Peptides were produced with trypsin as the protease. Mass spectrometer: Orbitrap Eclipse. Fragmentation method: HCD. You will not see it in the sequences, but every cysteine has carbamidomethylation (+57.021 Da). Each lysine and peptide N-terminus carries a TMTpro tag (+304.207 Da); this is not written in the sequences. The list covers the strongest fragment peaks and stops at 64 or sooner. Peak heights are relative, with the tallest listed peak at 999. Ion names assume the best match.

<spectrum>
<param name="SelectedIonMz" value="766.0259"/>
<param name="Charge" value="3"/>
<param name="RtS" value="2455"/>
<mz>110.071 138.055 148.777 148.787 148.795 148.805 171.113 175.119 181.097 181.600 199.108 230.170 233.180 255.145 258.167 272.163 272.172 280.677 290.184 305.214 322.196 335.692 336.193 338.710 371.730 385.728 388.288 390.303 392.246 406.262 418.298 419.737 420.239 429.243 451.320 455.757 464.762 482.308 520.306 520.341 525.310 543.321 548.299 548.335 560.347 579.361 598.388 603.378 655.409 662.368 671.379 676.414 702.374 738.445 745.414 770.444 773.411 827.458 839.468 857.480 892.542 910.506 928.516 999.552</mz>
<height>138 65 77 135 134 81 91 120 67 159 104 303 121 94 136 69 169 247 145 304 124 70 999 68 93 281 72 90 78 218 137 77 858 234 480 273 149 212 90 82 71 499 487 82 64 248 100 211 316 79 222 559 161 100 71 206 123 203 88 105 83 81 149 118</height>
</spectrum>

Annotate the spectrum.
{"b1": 420.239, "y6": 676.414, "b2": 548.299, "whole tag": 305.214, "y5": 579.361, "y4": 482.308, "y2": 272.172, "b4": 702.374, "y5^2": 290.184, "b5": 773.411, "y1": 175.119, "y2-17": 255.145, "a2": 520.306, "a1": 392.246, "a5": 745.414, "y6^2": 338.710}

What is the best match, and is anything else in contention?
1) DQPGASGDNDDDEPPPLPR [near certain]

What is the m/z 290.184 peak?
The signal at m/z 290.184 corresponds to y5^2, namely the last 5 residues (PPLPR), charge 2+.

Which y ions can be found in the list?
y1, y2, y4, y5 and y6.